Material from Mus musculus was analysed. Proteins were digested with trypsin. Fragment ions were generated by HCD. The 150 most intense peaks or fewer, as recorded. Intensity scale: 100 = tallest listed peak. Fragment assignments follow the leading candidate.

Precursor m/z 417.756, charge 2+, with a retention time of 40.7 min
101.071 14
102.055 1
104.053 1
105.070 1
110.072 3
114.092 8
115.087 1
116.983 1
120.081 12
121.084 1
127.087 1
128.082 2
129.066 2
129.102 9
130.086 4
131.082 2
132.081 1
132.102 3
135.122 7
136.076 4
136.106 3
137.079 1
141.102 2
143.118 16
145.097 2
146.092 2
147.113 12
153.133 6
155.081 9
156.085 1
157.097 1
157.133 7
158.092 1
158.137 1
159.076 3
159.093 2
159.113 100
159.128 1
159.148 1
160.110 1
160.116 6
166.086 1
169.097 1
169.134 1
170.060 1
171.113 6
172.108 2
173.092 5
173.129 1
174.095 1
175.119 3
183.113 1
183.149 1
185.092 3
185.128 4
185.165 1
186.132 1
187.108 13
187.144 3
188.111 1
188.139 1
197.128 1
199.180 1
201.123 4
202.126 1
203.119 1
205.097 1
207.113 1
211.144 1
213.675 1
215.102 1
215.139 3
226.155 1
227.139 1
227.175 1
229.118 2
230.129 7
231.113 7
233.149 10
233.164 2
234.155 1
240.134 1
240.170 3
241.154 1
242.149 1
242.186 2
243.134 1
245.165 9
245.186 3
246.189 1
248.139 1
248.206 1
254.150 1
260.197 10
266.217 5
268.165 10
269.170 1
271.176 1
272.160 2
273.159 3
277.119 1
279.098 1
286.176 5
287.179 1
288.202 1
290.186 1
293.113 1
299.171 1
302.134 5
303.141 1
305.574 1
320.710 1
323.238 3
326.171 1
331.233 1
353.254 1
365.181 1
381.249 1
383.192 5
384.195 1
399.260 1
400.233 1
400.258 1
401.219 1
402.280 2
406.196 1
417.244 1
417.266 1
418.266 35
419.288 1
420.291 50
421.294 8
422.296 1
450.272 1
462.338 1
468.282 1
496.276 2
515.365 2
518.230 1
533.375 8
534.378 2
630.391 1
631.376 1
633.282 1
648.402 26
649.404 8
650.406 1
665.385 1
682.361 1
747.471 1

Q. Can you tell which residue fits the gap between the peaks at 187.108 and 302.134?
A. The gap amounts to 115.026; the matching residue is aspartate (D) at residue mass 115.027.

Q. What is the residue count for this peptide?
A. 8 residues.

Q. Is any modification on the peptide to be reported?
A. Yes, modified as follows: a heavy SILAC label on K8.

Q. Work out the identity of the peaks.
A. internal-PG-CO 127.087, y1-H2O 135.122, y1-NH3 136.106, internal-GL-CO 143.118, y1 153.133, internal-PG 155.081, internal-PG isotope 156.085, a2 159.113, b2-H2O 169.097, internal-GL 171.113, internal-LP-CO 183.149, b2 187.108, b2 isotope 188.111, internal-DL-CO 201.123, internal-DL-CO isotope 202.126, internal-LP 211.144, internal-VD 215.102, internal-DL 229.118, y2-H2O 248.206, y2 266.217, internal-LPG 268.165, internal-LPG isotope 269.170, b3 302.134, y3 323.238, internal-DLP 326.171, internal-LPGL 381.249, internal-DLPG 383.192, internal-DLPG isotope 384.195, y4-H2O 402.280, y4 420.291, y4 isotope 421.294, y4 2nd isotope 422.296, y5 533.375, y5 isotope 534.378, y6-H2O 630.391, y6-NH3 631.376, y6 648.402, y6 isotope 649.404, y6 2nd isotope 650.406, y7 747.471

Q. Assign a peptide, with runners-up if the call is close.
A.
  SVDLPGLK[Label:13C(6)] [confident, 99%]